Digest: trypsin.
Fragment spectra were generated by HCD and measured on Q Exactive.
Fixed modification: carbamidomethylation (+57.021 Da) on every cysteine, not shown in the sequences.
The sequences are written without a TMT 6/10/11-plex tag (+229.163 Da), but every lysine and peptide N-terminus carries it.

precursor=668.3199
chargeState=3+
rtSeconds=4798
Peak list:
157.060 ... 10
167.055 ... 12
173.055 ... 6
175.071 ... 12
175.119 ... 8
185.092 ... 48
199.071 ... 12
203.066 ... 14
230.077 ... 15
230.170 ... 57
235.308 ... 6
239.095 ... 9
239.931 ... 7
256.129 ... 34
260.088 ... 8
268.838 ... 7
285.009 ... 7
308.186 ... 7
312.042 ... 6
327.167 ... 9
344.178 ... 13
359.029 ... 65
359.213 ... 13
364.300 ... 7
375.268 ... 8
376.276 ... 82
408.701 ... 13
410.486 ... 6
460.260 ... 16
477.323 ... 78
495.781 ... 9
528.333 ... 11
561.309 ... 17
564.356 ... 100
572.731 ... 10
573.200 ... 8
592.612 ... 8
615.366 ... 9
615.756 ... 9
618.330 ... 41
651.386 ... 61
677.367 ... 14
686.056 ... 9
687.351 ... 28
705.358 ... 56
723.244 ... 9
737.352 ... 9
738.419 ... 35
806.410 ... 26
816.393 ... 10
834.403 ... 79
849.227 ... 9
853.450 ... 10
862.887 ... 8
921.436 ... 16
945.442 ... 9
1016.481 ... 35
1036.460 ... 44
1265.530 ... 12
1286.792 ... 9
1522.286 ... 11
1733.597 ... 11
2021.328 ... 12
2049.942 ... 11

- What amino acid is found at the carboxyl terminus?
  Residue: lysine (K).

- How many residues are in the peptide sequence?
  It has 16 residues.

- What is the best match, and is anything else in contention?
  ETTGSESDGGDSSSTK (confidence 0.99)

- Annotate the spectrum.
  - 157.060: int(SS-H2O)
- 173.055: int(DG)
- 175.071: int(SS)
- 203.066: int(SD)
- 230.077: int(DGG)
- 230.170: whole tag
- 260.088: int(SDG)
- 359.213: b1+
- 376.276: y1+
- 460.260: b2+
- 477.323: y2+
- 561.309: b3+
- 564.356: y3+
- 618.330: b4+
- 651.386: y4+
- 677.367: a5+
- 687.351: b5-H2O+
- 705.358: b5+
- 738.419: y5+
- 806.410: a6+
- 816.393: b6-H2O+
- 834.403: b6+
- 853.450: y6+
- 921.436: b7+
- 1036.460: b8+
- 1265.530: b11+

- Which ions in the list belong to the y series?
  y1, y2, y3, y4, y5 and y6.

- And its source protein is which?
  SH3 domain-containing kinase-binding protein 1 (SH3KBP1, Q96B97), residues 177 to 192.

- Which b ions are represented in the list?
  b1, b2, b3, b4, b5, b6, b7, b8 and b11.